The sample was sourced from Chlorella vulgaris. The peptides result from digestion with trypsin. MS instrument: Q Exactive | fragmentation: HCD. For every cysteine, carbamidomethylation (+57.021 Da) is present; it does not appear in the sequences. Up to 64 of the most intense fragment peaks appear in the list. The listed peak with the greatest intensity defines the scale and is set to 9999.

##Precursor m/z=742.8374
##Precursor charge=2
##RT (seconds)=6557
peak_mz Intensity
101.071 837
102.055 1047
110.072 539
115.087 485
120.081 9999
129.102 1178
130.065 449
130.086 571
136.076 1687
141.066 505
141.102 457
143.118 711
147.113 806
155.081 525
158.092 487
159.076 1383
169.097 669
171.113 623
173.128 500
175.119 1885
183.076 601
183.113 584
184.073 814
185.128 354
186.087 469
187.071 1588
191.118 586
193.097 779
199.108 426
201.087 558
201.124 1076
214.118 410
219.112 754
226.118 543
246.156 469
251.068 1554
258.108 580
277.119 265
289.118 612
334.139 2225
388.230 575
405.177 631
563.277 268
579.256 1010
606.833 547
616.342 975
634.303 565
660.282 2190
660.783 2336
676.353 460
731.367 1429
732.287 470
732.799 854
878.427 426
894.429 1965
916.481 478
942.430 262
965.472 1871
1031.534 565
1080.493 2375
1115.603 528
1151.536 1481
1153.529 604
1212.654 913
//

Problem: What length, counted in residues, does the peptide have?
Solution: Its length is 14 residues.

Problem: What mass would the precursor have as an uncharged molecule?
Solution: 1483.660 Da. Working: subtract the proton mass 1.00728 from the m/z, then multiply by 2.

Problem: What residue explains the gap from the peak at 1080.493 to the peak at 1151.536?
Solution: The observed gap, 71.043, agrees with the residue mass of alanine (A), 71.037.

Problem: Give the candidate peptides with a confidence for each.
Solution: DAFADAYDEVAAAR (confident)

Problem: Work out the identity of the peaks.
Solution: 102.055 [imm E], 120.081 [imm F], 136.076 [imm Y], 143.118 [int. VA-CO], 158.092 [y1-NH3], 159.076 [a2], 171.113 [int. VA], 175.119 [y1], 187.071 [b2], 191.118 [int. AF-CO], 214.118 [int. AAA], 219.112 [int. AF], 246.156 [y2], 258.108 [int. ADA], 334.139 [b3], 388.230 [y4], 405.177 [b4], 616.342 [y6], 731.367 [y7], 894.429 [y8], 965.472 [y9], 1080.493 [y10], 1151.536 [y11]

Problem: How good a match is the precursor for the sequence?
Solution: The error is +1.6 ppm, given a calculated m/z of 742.8362.

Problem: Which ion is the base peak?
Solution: The ion imm F accounts for m/z 120.081: the immonium ion of phenylalanine.

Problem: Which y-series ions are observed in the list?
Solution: y1, y2, y4, y6, y7, y8, y9, y10 and y11.